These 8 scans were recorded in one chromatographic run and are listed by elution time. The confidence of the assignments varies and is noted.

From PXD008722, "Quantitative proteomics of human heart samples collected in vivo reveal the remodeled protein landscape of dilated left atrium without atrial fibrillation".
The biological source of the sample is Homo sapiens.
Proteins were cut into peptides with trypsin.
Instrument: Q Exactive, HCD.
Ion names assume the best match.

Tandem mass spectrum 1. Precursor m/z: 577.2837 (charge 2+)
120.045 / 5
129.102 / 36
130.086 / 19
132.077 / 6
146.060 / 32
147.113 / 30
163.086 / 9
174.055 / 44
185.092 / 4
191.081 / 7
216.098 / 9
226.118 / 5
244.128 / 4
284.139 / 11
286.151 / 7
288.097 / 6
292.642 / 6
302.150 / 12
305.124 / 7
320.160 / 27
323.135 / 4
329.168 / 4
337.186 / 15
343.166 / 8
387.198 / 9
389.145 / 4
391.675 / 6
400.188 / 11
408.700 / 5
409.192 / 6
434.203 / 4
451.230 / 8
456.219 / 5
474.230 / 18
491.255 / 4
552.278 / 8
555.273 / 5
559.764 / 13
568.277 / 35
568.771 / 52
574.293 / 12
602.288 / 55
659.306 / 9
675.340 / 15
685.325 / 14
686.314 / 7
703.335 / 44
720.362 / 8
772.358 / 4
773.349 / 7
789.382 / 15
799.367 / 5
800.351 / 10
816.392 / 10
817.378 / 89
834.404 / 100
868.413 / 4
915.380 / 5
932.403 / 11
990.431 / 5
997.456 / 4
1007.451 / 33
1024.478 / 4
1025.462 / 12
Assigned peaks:
* 147.113 = y1 +K
* 337.186 = y2 +W(+3.99)
* 451.230 = y3 +N
* 552.278 = y4 +T
* 868.413 = y7 +TSQ
* 997.456 = y8 +E
* 286.151 = b2 +RE
* 387.198 = b3 +T
* 474.230 = b4 +S
* 602.288 = b5 +Q
* 703.335 = b6 +T
* 817.378 = b7 +N
* 409.192 = b7²⁺
* 1007.451 = b8 +W(+3.99)
* 129.102 = y1-H2O
* 130.086 = y1-NH3
* 320.160 = y2-NH3
* 434.203 = y3-NH3
* 456.219 = b4-H2O
* 292.642 = b5-H2O²⁺
* 685.325 = b6-H2O
* 686.314 = b6-NH3
* 343.166 = b6-H2O²⁺
* 799.367 = b7-H2O
* 800.351 = b7-NH3
* 400.188 = b7-H2O²⁺
* 990.431 = b8-NH3
* 574.293 = a5
* 675.340 = a6
* 789.382 = a7
* 568.277 = p-H2O²⁺
* 568.771 = p-NH3²⁺
* 216.098 = internal SQ
* 305.124 = internal NW(+3.99)
Assignment: RETSQTNW(+3.99)K (prob. 0.90)
Chemical formula: C47H76N16O18; Intensity explained: 64%; Bonds covered: 8 of 8

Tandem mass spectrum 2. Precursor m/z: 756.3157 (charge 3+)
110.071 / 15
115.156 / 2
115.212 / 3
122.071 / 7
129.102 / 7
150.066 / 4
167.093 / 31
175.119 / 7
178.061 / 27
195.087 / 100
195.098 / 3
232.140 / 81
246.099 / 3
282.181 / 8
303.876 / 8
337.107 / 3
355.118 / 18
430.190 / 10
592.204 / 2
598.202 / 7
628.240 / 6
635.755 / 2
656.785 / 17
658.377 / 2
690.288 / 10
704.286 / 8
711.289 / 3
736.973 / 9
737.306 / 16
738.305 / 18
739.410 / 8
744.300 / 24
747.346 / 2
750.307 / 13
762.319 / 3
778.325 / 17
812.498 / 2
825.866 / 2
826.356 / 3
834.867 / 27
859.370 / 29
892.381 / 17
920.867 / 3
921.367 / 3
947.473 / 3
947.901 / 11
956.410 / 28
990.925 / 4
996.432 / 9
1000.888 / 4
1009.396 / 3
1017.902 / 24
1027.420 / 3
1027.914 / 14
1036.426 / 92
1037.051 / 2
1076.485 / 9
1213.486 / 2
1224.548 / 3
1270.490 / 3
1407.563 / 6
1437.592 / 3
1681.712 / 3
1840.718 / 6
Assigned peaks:
* 175.119 = y1 +R
* 232.140 = y2 +G
* 762.319 = y7
* 859.370 = y8 +P
* 430.190 = y8²⁺
* 996.432 = y9 +H
* 656.785 = y11²⁺ +C(+57.02)R
* 778.325 = y13²⁺ +NE
* 834.867 = y14²⁺ +I
* 892.381 = y15²⁺ +D
* 956.410 = y16²⁺ +Q
* 1036.426 = y17²⁺ +C(+57.02)
* 736.973 = y18³⁺ +H
* 195.087 = b2 +GH
* 355.118 = b3 +C(+57.02)
* 178.061 = b3²⁺
* 598.202 = b5 +QD
* 711.289 = b6 +I
* 635.755 = b10²⁺
* 1407.563 = b11 +H
* 704.286 = b11²⁺
* 1017.902 = b17²⁺
* 825.866 = y14-H2O²⁺
* 826.356 = y14-NH3²⁺
* 947.901 = y16-NH3²⁺
* 1027.420 = y17-H2O²⁺
* 1027.914 = y17-NH3²⁺
* 337.107 = b3-H2O
* 1009.396 = b17-NH3²⁺
* 167.093 = a2
* 750.307 = p-NH3³⁺
* 628.240 = internal PGTC(+57.02)PD
* 110.071 = immonium H
* 737.306 = y18³⁺ 13C
Assignment: GHC(+57.02)QDINEC(+57.02)RHPGTC(+57.02)PDGR via the M+1 peak (prob. 0.99)
Chemical formula: C87H136N34O32S3; Intensity explained: 80%; Bonds covered: 12 of 18

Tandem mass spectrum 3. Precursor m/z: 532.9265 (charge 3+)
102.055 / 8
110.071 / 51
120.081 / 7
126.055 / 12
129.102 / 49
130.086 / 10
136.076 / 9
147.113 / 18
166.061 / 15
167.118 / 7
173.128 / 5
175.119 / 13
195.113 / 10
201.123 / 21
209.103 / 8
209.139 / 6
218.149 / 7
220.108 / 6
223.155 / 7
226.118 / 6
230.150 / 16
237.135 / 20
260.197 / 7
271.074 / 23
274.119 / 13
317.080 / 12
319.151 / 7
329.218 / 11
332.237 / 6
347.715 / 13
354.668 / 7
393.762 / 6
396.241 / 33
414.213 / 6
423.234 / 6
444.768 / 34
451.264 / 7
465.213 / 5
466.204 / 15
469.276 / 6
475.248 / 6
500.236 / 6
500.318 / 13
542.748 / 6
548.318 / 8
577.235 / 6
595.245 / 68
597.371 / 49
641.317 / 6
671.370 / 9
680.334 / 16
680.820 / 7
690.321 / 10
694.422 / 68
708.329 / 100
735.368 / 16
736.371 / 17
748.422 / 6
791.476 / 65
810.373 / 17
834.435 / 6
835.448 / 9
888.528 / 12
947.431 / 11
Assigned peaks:
* 175.119 = y1 +R
* 423.234 = y3 +TF
* 810.373 = y7
* 947.431 = y8 +H
* 542.748 = y9²⁺ +H
* 680.820 = y11²⁺ +IY
* 237.135 = b2 +VH
* 465.213 = y8-H2O²⁺
* 209.139 = a2
* 110.071 = immonium H
* 120.081 = immonium F
* 136.076 = immonium Y
Assignment: VHIYHHTGNN(+0.98)TFR (prob. 0.35) / VHIYHHTGN(+0.98)NTFR (prob. 0.15)
The fragments leave the site open.

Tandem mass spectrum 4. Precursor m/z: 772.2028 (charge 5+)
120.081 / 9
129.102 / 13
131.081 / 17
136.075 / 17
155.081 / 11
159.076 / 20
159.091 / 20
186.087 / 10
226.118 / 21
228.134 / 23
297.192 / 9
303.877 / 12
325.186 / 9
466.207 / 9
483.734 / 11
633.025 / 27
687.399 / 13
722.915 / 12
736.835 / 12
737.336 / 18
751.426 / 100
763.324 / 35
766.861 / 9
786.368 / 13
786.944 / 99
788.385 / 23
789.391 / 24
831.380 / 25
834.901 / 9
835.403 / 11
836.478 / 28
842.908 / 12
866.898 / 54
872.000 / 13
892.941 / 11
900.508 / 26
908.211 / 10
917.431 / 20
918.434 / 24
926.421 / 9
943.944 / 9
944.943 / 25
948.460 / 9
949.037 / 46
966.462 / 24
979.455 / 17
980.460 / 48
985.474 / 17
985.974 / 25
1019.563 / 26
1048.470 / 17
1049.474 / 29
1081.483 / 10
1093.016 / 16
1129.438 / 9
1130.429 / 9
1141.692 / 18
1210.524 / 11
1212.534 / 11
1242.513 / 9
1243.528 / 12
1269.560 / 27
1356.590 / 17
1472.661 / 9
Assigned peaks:
* 687.399 = y12²⁺
* 722.915 = y13²⁺ +A
* 751.426 = y14²⁺ +G
* 786.944 = y15²⁺ +A
* 836.478 = y16²⁺ +V
* 872.000 = y17²⁺ +A
* 900.508 = y18²⁺ +G
* 949.037 = y19²⁺ +P
* 633.025 = y19³⁺
* 228.134 = b2 +VQ
* 325.186 = b3 +P
* 944.943 = b18²⁺
* 980.460 = b19²⁺ +A
* 1093.016 = b22²⁺ +PGA
* 297.192 = a3
* 226.118 = internal APG
Assignment: VQPP(+15.99)GPVKEMAHGSQEAEAPGAVAGAAEVPREPPILPR via the M+1 peak (prob. 0.45) / VQPPGPVKEM(+15.99)AHGSQEAEAPGAVAGAAEVPREPPILPR via the M+1 peak (prob. 0.40)
The fragments leave the site open.

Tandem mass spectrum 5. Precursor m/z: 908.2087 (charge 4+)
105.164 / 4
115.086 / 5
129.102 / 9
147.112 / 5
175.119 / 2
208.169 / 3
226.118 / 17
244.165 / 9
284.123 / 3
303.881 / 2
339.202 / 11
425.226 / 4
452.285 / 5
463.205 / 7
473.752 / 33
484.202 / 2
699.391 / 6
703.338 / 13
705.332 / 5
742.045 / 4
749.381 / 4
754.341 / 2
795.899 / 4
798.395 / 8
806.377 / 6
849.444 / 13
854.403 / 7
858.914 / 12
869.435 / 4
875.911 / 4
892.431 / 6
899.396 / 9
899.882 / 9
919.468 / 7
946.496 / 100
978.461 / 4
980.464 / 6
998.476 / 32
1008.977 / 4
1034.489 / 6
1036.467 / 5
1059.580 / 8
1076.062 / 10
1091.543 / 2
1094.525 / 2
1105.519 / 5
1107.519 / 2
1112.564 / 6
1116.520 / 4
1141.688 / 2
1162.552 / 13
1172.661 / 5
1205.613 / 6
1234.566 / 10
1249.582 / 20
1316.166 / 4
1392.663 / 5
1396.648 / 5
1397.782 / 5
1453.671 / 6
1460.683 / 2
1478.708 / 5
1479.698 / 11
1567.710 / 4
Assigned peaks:
* 147.112 = y1 +K
* 244.165 = y2 +P
* 849.444 = y7
* 425.226 = y7²⁺
* 946.496 = y8 +P
* 473.752 = y8²⁺
* 1059.580 = y9 +L
* 1172.661 = y10 +L
* 1397.782 = y12 +PQ
* 699.391 = y12²⁺
* 1076.062 = y21²⁺
* 1316.166 = y26²⁺
* 1091.543 = y33³⁺
* 798.395 = b8
* 869.435 = b9 +A
* 998.476 = b10 +E
* 1478.708 = b15
* 1116.520 = b24²⁺
* 129.102 = y1-H2O
* 339.202 = b3-H2O
* 980.464 = b10-H2O
* 1107.519 = b24-H2O²⁺
* 226.118 = internal PQ
* 284.123 = internal PAD
* 452.285 = internal PQLL
* 484.202 = internal PADAE
* 703.338 = internal PPIEEH
* 1479.698 = b15 13C
Assignment: VKEASPADAEPPQASPGQ(+0.98)GAGSPTPQLLPPIEEHPK via the M+1 peak (prob. 0.65) / VKEASPADAEPPQ(+0.98)ASPGQGAGSPTPQLLPPIEEHPK via the M+1 peak (prob. 0.25)

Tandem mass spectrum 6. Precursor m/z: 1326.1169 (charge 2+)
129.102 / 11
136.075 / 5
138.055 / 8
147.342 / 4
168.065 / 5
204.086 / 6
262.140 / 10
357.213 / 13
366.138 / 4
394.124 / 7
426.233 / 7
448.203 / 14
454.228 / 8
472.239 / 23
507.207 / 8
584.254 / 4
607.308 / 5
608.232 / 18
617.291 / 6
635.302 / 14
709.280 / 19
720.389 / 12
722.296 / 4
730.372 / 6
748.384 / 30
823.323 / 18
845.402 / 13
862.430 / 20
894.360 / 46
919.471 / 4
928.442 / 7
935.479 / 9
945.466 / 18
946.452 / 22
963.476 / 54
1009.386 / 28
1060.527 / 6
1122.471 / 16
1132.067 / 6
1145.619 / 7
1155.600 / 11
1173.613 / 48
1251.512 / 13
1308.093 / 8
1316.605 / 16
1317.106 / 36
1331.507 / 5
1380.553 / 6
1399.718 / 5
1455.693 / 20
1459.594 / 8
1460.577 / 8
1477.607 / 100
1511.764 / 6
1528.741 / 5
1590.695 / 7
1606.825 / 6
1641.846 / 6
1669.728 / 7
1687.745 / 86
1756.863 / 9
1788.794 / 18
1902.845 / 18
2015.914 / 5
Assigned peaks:
* 262.140 = y2 +DK
* 448.203 = y4 +GE
* 608.232 = y5 +C(+57.02)
* 709.280 = y6 +T
* 823.323 = y7 +N
* 894.360 = y8 +A
* 1009.386 = y9 +D
* 1122.471 = y10 +I
* 1251.512 = y11 +E
* 1380.553 = y12 +E
* 1477.607 = y13 +P
* 1590.695 = y14 +L
* 1687.745 = y15 +P
* 1788.794 = y16 +T
* 1902.845 = y17 +N
* 2015.914 = y18 +L
* 357.213 = b3 +KLD
* 472.239 = b4 +D
* 635.302 = b5 +Y
* 748.384 = b6 +L
* 862.430 = b7 +N
* 963.476 = b8 +T
* 1060.527 = b9 +P
* 1173.613 = b10 +L
* 1399.718 = b12 +PE
* 1528.741 = b13 +E
* 1641.846 = b14 +I
* 1756.863 = b15 +D
* 129.102 = y1-H2O
* 1459.594 = y13-H2O
* 1460.577 = y13-NH3
* 1669.728 = y15-H2O
* 454.228 = b4-H2O
* 617.291 = b5-H2O
* 730.372 = b6-H2O
* 845.402 = b7-NH3
* 945.466 = b8-H2O
* 946.452 = b8-NH3
* 1155.600 = b10-H2O
* 607.308 = a5
* 720.389 = a6
* 935.479 = a8
* 1145.619 = a10
* 1316.605 = p-H2O²⁺
* 1317.106 = p-NH3²⁺
* 394.124 = internal DDY
* 426.233 = internal LNTP
* 507.207 = internal LDDY
* 584.254 = internal PEEID
* 136.075 = immonium Y
Assignment: KLDDYLNTPLPEEIDANTC(+57.02)GEDK via the M+1 peak (prob. 0.99)
Chemical formula: C112H176N28O44S; Intensity explained: 90%; Bonds covered: 18 of 22

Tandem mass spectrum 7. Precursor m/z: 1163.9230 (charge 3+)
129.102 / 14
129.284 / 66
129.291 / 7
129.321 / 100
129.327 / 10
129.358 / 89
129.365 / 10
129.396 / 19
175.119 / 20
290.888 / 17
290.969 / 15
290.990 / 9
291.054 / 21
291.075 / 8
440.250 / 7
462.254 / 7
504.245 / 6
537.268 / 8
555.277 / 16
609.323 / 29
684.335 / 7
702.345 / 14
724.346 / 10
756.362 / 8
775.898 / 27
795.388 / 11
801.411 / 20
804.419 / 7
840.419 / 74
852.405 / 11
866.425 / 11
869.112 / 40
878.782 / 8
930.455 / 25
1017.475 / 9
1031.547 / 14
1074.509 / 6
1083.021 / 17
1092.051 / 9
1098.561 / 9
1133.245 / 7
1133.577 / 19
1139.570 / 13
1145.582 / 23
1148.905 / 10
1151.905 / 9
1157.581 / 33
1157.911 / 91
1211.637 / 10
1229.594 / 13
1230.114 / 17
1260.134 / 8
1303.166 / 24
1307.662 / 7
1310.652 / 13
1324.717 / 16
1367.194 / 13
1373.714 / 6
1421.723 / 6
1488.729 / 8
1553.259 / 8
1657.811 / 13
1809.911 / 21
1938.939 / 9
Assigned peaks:
* 175.119 = y1 +R
* 804.419 = y8
* 1031.547 = y10 +NL
* 1307.662 = y12 +FE
* 775.898 = y14²⁺ +SR
* 840.419 = y15²⁺ +E
* 1083.021 = y19²⁺
* 1260.134 = y23²⁺
* 1310.652 = y24²⁺ +T
* 1367.194 = y25²⁺ +I
* 1488.729 = y27²⁺ +NE
* 1553.259 = y28²⁺ +E
* 756.362 = b6
* 1098.561 = b10
* 1211.637 = b11 +L
* 1324.717 = b12 +L
* 1809.911 = b16
* 1938.939 = b17 +E
* 1229.594 = b21²⁺
* 1657.811 = b30²⁺
* 1074.509 = y19-NH3²⁺
* 1157.581 = p-H2O³⁺
* 1157.911 = p-NH3³⁺
* 504.245 = internal FENL
Assignment: NIRENEITGALLPC(+57.02)LDESRFENLGVSSLGER via the M+1 peak (prob. 0.90)
Chemical formula: C147H242N44O52S; Intensity explained: 37%; Bonds covered: 14 of 30

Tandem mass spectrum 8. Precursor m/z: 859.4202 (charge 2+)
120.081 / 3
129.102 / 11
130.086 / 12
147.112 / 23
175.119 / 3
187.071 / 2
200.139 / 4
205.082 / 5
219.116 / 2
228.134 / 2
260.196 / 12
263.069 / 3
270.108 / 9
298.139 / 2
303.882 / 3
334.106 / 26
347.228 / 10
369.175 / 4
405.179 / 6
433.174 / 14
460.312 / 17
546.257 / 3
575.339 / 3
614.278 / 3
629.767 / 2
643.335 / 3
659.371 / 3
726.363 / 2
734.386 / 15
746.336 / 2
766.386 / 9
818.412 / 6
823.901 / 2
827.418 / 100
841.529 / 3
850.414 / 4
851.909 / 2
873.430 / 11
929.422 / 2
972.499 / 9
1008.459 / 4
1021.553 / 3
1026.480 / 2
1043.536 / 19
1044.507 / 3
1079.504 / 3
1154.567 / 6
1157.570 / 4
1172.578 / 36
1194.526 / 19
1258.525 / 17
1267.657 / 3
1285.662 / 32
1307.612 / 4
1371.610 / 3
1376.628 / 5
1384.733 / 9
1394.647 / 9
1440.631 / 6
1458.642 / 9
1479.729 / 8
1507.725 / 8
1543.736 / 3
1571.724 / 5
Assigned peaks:
* 147.112 = y1 +K
* 260.196 = y2 +L
* 347.228 = y3 +S
* 460.312 = y4 +L
* 575.339 = y5 +D
* 726.363 = y6 +E(+21.98)
* 873.430 = y7 +F
* 972.499 = y8 +V
* 1043.536 = y9 +A
* 1172.578 = y10 +E
* 1285.662 = y11 +I
* 643.335 = y11²⁺
* 1384.733 = y12 +V
* 766.386 = y13²⁺ +M(+15.99)
* 823.901 = y14²⁺ +D
* 187.071 = b2 +AD
* 334.106 = b3 +M(+15.99)
* 433.174 = b4 +V
* 546.257 = b5 +I
* 746.336 = b7 +EA
* 1258.525 = b11
* 1371.610 = b12 +L
* 1458.642 = b13 +S
* 1571.724 = b14 +L
* 129.102 = y1-H2O
* 130.086 = y1-NH3
* 1154.567 = y10-H2O
* 1267.657 = y11-H2O
* 734.386 = y13-CH4SO²⁺
* 270.108 = b3-CH4SO
* 369.175 = b4-CH4SO
* 1079.504 = b10-CH4SO
* 1194.526 = b11-CH4SO
* 1307.612 = b12-CH4SO
* 1394.647 = b13-CH4SO
* 1440.631 = b13-H2O
* 1507.725 = b14-CH4SO
* 405.179 = a4
* 1543.736 = a14
* 827.418 = p-CH4SO²⁺
* 850.414 = p-H2O²⁺
* 263.069 = internal DM(+15.99)
* 120.081 = immonium F
Assignment: ADM(+15.99)VIEAVFEDLSLK + a sodium ion in place of a proton (+21.982 Da) (site open) (prob. 0.90)